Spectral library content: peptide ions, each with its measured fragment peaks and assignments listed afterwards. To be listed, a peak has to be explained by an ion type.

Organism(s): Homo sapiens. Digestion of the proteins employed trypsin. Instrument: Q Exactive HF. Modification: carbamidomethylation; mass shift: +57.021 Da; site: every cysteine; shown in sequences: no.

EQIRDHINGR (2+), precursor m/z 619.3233
610.816  100 <prec-NH3++>; 596.329  77 <y5>; 175.119  72 <y1>; 610.320  71 <prec-H2O++>; 642.321  57 <b5>; 110.072  39 <imm(H)>; 555.302  24 <y9++ M+1>; 711.357  23 <y6>; 554.802  23 <y9++>; 112.087  22 <imm(R-NH3)>;
258.109  21 <b2>; 779.381  21 <b6>; 158.092  18 <y1-NH3>; 850.434  16 <y7-NH3>; 1063.531  15 <b9>; 346.186  15 <y3>; 963.515  14 <y8-NH3>; 240.098  13 <b2-H2O>; 232.141  13 <y2>
Estimated probability: 0.99

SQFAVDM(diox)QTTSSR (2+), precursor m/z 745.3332
216.098  100 <b2>; 957.396  86 <y8>; 1127.501  71 <y10>; 1274.572  67 <y11>; 1056.464  66 <y9>; 842.369  31 <y7>; 363.167  29 <b3>; 175.119  17 <y1>; 219.113  17 <internal FA>; 120.081  14 <imm(F)>;
434.205  13 <b4>; 551.279  12 <y5>; 450.232  10 <y4>; 199.072  10 <b2-NH3>; 349.184  10 <y3>; 230.114  8 <internal QT>; 191.118  7 <internal FA-CO>; 679.340  7 <y6>; 346.140  7 <b3-NH3>; 417.175  6 <b4-NH3>;
188.104  5 <a2>; 262.151  5 <y2>; 940.367  5 <y8-NH3>; 198.087  4 <b2-H2O>; 416.196  3 <b4-H2O>
Estimated probability: 0.90

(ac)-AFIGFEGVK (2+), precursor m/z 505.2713
233.129  100 <a2>; 636.336  64 <y6>; 120.081  52 <imm(F)>; 749.420  46 <y7>; 261.124  34 <b2>; 303.203  20 <y3>; 147.113  15 <y1>; 129.102  13 <y1-H2O>; 205.097  11 <internal GF>; 391.162  11 <internal GFEG>;
432.246  9 <y4>; 579.315  8 <y5>; 896.489  7 <y8>; 130.086  7 <y1-NH3>; 334.140  7 <internal GFE>; 177.103  6 <internal GF-CO>; 246.182  4 <y2>; 414.234  4 <y4-H2O>; 243.111  4 <b2-H2O>; 187.071  3 <internal EG>;
277.118  3 <internal FE>; 318.181  3 <internal FIG>
Estimated probability: 0.85